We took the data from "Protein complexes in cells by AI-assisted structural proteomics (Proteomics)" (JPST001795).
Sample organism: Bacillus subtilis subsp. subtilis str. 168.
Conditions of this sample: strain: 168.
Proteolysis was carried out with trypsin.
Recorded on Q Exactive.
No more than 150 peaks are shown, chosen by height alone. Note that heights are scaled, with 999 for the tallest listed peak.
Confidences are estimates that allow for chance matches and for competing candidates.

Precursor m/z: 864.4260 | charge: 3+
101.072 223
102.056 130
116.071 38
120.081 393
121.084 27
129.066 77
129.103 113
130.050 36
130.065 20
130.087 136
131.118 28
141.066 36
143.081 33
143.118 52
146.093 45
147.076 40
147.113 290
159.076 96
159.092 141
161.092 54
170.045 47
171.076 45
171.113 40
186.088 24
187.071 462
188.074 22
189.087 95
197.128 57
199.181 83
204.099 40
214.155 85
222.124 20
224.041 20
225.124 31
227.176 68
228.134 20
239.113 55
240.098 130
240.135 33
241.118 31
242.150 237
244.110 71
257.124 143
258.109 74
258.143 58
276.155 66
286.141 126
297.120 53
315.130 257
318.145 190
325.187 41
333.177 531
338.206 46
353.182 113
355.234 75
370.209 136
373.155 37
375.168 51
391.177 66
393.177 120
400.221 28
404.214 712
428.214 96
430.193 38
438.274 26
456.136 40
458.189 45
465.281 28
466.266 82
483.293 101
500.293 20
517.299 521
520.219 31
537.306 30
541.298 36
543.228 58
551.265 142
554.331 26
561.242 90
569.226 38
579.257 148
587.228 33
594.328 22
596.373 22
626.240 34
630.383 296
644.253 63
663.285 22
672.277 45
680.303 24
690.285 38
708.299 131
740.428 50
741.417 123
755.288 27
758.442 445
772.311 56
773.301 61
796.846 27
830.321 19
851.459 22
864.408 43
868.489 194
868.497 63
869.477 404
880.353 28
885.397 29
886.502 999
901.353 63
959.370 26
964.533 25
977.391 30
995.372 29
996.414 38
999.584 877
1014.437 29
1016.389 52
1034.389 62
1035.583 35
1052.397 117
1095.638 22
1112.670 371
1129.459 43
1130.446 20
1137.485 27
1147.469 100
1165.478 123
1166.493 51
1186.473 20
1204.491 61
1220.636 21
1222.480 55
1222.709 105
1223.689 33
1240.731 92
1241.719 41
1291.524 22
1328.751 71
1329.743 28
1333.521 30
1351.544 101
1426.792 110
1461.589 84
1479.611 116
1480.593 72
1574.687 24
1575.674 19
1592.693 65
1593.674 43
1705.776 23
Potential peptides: {"STFGWEGDDGLGEQLIQQILAGEK": 0.99}
Error: +0.4 ppm
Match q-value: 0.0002
Source protein: Uncharacterized protein YhfF (yhfF, O07604)
Protein positions: 8-31
Residues the ladder does not order: S1-T2, F3-G4, G7-D8, G12-E13
Fragment annotation: y8 = 886.50 | y9 = 999.58 | y4 = 404.21 | y3 = 333.18 | y5 = 517.30 | internal EG = 187.07 | y7 = 758.44 | y8-NH3 = 869.48 | Imm-F = 120.08 | y10 = 1112.67 | y6 = 630.38 | y1 = 147.11 | internal GEQ = 315.13 | internal QL = 242.15 | Imm-Q = 101.07 | y8-H2O = 868.49 | b3-H2O = 318.15 | b5 = 579.26 | internal QQ = 257.12 | a5 = 551.27 | Imm-W = 159.09 | y1-NH3 = 130.09 | internal IQQ = 370.21 | b6 = 708.30 | internal EQ-H2O = 240.10 | Imm-E = 102.06 | internal DGL = 286.14 | b11 = 1165.48 | y7-NH3 = 741.42 | b4 = 393.18 | b10 = 1052.40 | b14 = 1479.61 | y1-H2O = 129.10 | y13 = 1426.79 | y11-H2O = 1222.71 | internal QLIQ = 483.29 | b13 = 1351.54 | b11-H2O = 1147.47 | internal EG-CO = 159.08 | internal LGEQ = 428.21 | b2 = 189.09 | y11 = 1240.73 | b5-H2O = 561.24 | internal QL-CO = 214.16 | b14-H2O = 1461.59 | internal LI-CO = 199.18 | internal AG = 129.07 | internal QLI = 355.23 | internal EQ = 258.11 | internal GW = 244.11 | internal LI = 227.18 | y2 = 276.16 | internal FGW = 391.18 | b15 = 1592.69 | b10-H2O = 1034.39 | b12-H2O = 1204.49 | y2-H2O = 258.14 | a2 = 161.09 | internal GEQ-H2O = 297.12 | internal GL-CO = 143.12 | b4-H2O = 375.17 | y7-H2O = 740.43 | b2-H2O = 171.08 | internal GL = 171.11 | b6-H2O = 690.29 | internal FGWE = 520.22 | b9 = 995.37 | b8 = 880.35 | a11 = 1137.49 | Imm-F iso1 = 121.08 | a6 = 680.30 | b15-H2O = 1574.69 | b16 = 1705.78 | internal EG iso1 = 188.07 | y10-NH3 = 1095.64 | internal GLG = 228.13 | y9 2+ = 500.29